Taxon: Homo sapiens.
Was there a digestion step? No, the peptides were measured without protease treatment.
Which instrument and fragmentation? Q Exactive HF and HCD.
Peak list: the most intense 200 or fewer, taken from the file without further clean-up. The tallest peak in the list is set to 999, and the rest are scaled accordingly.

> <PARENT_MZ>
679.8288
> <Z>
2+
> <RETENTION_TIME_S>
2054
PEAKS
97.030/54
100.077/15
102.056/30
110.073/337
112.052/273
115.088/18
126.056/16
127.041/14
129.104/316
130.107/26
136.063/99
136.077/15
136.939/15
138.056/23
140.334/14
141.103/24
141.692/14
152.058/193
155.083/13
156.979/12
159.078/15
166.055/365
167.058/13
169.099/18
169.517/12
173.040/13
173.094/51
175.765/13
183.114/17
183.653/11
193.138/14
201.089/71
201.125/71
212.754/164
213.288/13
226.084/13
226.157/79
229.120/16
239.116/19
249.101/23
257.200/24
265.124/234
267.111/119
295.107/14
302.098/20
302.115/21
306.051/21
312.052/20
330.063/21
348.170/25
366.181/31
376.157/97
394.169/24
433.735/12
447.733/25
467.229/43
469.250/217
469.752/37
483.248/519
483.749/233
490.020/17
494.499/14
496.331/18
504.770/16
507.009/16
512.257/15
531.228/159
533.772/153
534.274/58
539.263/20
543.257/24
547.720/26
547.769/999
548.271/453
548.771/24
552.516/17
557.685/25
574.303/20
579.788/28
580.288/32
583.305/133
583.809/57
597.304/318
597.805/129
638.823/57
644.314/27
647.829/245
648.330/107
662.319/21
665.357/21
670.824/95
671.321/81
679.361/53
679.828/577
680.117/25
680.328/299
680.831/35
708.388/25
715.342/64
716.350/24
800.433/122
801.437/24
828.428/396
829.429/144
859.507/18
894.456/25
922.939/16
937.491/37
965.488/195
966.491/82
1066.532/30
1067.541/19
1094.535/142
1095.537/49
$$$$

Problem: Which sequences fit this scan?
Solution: {"AEADRTAIHEVM[+15.9949]": "99%"}

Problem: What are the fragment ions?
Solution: 166.06 is y1, 265.12 is y2, 394.17 is y3, 531.23 is y4, 579.79 is y10²⁺, 201.09 is b2, 543.26 is b5, 715.34 is b7, 828.43 is b8, 965.49 is b9, 483.25 is b9²⁺, 1094.54 is b10, 547.77 is b10²⁺, 597.30 is b11²⁺, 201.13 is y2-CH4SO, 376.16 is y3-H2O, 467.23 is y4-CH4SO, 173.09 is a2, 800.43 is a8, 937.49 is a9, 1066.53 is a10, 647.83 is prec-CH4SO²⁺, 670.82 is prec-H2O²⁺, 679.83 is prec²⁺, 229.12 is int. EV, 239.12 is int. HE-CO, 249.10 is int. HE-H2O, 267.11 is int. HE, 348.17 is int. HEV-H2O, 366.18 is int. HEV, 102.06 is imm. E, 110.07 is imm. H, 167.06 is y1 13C, 483.75 is b9²⁺ 13C, 548.27 is b10²⁺ 13C, 548.77 is b10²⁺ 13C2, 580.29 is y10²⁺ 13C, 597.81 is b11²⁺ 13C, 648.33 is prec-CH4SO²⁺ 13C, 671.32 is prec-H2O²⁺ 13C, 680.33 is prec²⁺ 13C, 680.83 is prec²⁺ 13C2, 716.35 is b7 13C, 801.44 is a8 13C, 829.43 is b8 13C, 966.49 is b9 13C, 1067.54 is a10 13C, 1095.54 is b10 13C

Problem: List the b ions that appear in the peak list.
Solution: b2, b5, b7, b8, b9, b10 and b11.

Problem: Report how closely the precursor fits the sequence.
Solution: Compared with the calculated m/z (679.8221), the error amounts to +9.9 ppm.

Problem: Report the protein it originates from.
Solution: DNA replication licensing factor MCM7 (MCM7, P33993), residues 451 to 462.

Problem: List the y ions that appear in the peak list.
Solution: y1, y2, y3, y4 and y10.